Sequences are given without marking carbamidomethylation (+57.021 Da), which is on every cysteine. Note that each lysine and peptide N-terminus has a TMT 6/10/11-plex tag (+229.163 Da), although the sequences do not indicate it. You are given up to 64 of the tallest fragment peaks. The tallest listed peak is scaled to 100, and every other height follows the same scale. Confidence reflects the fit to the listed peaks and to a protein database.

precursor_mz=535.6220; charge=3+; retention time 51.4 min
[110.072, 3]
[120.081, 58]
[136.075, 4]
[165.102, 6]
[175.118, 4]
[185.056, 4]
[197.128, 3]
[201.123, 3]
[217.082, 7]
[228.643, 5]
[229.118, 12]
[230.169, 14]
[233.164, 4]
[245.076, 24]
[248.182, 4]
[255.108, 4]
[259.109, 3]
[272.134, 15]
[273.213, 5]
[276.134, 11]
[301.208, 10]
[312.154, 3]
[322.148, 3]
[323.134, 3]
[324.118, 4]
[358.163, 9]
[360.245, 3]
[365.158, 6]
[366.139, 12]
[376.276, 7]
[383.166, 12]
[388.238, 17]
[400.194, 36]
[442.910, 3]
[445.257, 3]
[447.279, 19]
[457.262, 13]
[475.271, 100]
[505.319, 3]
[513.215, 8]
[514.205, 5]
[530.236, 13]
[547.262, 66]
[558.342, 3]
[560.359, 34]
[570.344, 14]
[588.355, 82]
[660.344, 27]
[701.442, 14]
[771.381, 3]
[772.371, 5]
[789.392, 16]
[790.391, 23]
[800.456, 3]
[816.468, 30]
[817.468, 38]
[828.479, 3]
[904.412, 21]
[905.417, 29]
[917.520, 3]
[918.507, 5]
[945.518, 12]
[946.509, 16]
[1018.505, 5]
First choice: ASSIIDELFQD[Dehydrated]R
Confidence: high
Could also be: nothing close
Modifications: dehydration on D11 | Elemental formula: C68[13C]4H114N17[15N]O23 | Calculated mass: 1603.8409 Da | Error: +2.1 ppm | Explained intensity: 76% | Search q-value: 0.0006 | Organism: Homo sapiens | Observed mass: 1603.844 Da | Order taken from the database: none
What each peak is: 120.081 = imm. F, 175.118 = y1, 201.123 = int(SI), 217.082 = int(DE-CO), 229.118 = int(ID), 230.169 = cleaved tag, 245.076 = int(DE), 255.108 = y2-NH3, 272.134 = y2, 273.213 = a1, 276.134 = int(FQ), 301.208 = b1, 358.163 = int(IDE), 360.245 = a2, 383.166 = y3-NH3, 388.238 = b2, 400.194 = y3, 447.279 = a3, 457.262 = b3-H2O, 475.271 = b3, 530.236 = y4-NH3, 547.262 = y4, 560.359 = a4, 570.344 = b4-H2O, 588.355 = b4, 660.344 = y5, 701.442 = b5, 771.381 = y6-H2O, 772.371 = y6-NH3, 789.392 = y6, 816.468 = b6, 904.412 = y7, 917.520 = a7, 945.518 = b7

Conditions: The sample was sourced from Homo sapiens. Experimental condition: material: vitreous humor. Digest: trypsin. Peptides were fragmented with HCD and the spectra were recorded on Orbitrap Exploris 480.